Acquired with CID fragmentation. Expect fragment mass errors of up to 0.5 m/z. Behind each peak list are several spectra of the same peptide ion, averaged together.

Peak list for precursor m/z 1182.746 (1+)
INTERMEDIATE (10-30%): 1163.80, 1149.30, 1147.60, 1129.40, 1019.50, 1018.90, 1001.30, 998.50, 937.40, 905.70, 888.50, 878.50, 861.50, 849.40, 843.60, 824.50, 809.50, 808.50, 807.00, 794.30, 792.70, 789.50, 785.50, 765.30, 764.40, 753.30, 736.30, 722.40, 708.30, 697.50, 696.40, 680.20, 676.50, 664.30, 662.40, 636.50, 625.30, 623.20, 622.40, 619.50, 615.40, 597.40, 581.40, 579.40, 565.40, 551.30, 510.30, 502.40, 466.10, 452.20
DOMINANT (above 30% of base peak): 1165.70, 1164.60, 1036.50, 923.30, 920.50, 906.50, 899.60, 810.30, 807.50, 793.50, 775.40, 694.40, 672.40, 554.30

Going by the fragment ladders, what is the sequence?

For precursor m/z 1182.746 and charge 1+: neutral mass 1181.739 Da.

y ions, from the C-terminus, starting at water plus a proton (19.018):
y 615.40: +596.38 = a gap that this step does not resolve
y 672.40: +57.00 = G
y 785.50: +113.10 = L/I
y 899.60: +114.10 = N
y 998.50: +98.90 = V
Beyond the last y ion, up to the whole peptide (MH+): 184.25 = a gap that fits A + L/I, or P + S (order open)

b series, N-terminal end first, starting from the mass of a proton (1.007):
b 810.30: +809.29 = a gap that this step does not resolve
b 923.30: +113.00 = L/I
b 1036.50: +113.20 = L/I
From the last b ion to the whole peptide (MH+ - H2O): 128.24 = K/Q

Given the precursor mass, the b ion at 810.30 and the y ion at 615.40 break bonds that are 241.95 apart: a gap that fits E + L/I, or K/Q + N (order open)

From these steps alone: [gap 184.25]VNLG[gap 241.95]LL(K/Q). Any L could be I.

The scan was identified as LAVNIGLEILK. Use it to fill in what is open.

Gap 184.25 -> LA (184.121)
Gap 241.95 -> LE (242.127)
Total: 1181.738 Da calculated, 1181.739 Da from the precursor.

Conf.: very strong
Identified fragments:
mz,ion
810.30,b8
672.40,y6
923.30,b9
899.60,y8
1164.60,parent-H2O
1036.50,b10
998.50,y9
785.50,y7
615.40,y5